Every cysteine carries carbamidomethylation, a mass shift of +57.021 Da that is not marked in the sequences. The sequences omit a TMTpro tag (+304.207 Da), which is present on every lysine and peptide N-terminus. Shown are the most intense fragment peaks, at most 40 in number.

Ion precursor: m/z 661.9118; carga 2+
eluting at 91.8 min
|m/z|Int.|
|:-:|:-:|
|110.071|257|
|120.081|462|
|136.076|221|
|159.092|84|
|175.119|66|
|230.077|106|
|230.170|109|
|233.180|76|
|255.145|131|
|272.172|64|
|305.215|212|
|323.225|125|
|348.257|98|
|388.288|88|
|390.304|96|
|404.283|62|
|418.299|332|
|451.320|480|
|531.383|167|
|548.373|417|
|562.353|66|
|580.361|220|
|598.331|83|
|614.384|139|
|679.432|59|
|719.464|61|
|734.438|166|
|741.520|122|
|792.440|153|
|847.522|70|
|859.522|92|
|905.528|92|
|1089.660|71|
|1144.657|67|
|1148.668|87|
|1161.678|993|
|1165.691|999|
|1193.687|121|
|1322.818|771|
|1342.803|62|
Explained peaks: 175.12: y1 +R, 272.17: y2 +P, 792.44: y6, 905.53: y7 +L, 418.30: b1 +L, 531.38: b2 +L, 741.52: b4 +PL, 255.15: y2-NH3, 390.30: a1, 1322.82: prec, 120.08: imm. F, 136.08: imm. Y, 305.22: cleaved tag
Peptide matches:
- LLPLYFPR	almost certain
Elemental formula: C60[13C]7H104N12[15N]2O13; Theoretical neutral mass: 1321.8083 Da; Matched intensity: 35%; Cleavages seen: 5 of 7; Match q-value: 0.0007; Measured neutral mass: 1321.809 Da

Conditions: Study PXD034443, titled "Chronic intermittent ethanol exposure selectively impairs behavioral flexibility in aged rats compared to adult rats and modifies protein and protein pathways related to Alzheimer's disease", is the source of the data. The sample was obtained from Rattus norvegicus. Sample details: material: hippocampus; time: aged (70 weeks old at start); tmt mix: ethanol gavage and water gavage rats; fraction: 6. Cleavage enzyme: trypsin. Spectra from Q Exactive HF.